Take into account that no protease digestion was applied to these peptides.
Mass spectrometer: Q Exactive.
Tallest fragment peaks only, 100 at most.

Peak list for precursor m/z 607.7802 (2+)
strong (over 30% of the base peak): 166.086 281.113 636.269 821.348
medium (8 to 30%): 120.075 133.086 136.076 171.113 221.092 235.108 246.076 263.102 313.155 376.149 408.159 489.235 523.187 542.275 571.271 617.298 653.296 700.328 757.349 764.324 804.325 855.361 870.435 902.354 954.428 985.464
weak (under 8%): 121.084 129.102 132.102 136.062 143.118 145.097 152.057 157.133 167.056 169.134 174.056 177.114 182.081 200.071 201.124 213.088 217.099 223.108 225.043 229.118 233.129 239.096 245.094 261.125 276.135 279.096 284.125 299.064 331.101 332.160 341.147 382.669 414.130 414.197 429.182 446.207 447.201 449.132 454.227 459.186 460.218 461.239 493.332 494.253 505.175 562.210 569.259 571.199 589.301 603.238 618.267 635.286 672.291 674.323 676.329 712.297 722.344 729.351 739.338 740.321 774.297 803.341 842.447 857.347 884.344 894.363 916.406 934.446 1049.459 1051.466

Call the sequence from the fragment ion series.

From precursor m/z 607.7802 and charge 2+, the neutral mass comes to 1213.546 Da.

b series from the N-terminal end, starting value H+ (1.007):
b2 245.094: +244.087 = a mass that would fit D + E, or M(+15.99) + P
b3 408.159: +163.065 = Y
b4 523.187: +115.028 = D
b5 636.269: +113.082 = L/I
b6 764.324: +128.055 = Q
b7 821.348: +57.024 = G
b9 1049.459: +228.111 = a mass that would fit D + L/I, or E + V, or M + P
Delta mass, final b ion to full peptide (MH+ minus water): 147.08 = F

Result: (244.087 Da)YDLQG(228.111 Da)F, incomplete where a mass is shown. Any L could be I.

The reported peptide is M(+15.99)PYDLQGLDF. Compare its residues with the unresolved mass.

- M(+15.99)P: calculated 244.088, observed 244.087
- LD: calculated 228.111, observed 228.111
Calculated mass 1213.533 Da; observed 1213.546 Da.

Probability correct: 0.99
Peak identities: y1 (166.086) | y2 (281.113) | b2 (245.094) | b3 (408.159) | b4 (523.187) | b5 (636.269) | b6 (764.324) | b7 (821.348) | b9 (1049.459) | y2-18 (263.102) | b4-64 (459.186) | b4-18 (505.175) | b6-64 (700.328) | b7-64 (757.349) | b7-18 (803.341) | b7-17 (804.325) | b8-64 (870.435) | b9-64 (985.464) | a2 (217.099) | internal GL-28 (143.118) | internal GL (171.113) | internal DL-28 (201.124) | internal DL (229.118) | internal PY-28 (233.129) | internal PY (261.125) | internal YD (279.096) | internal PYD (376.149) | internal DLQG (414.197) | internal PYDL (489.235) | Y immonium (136.076)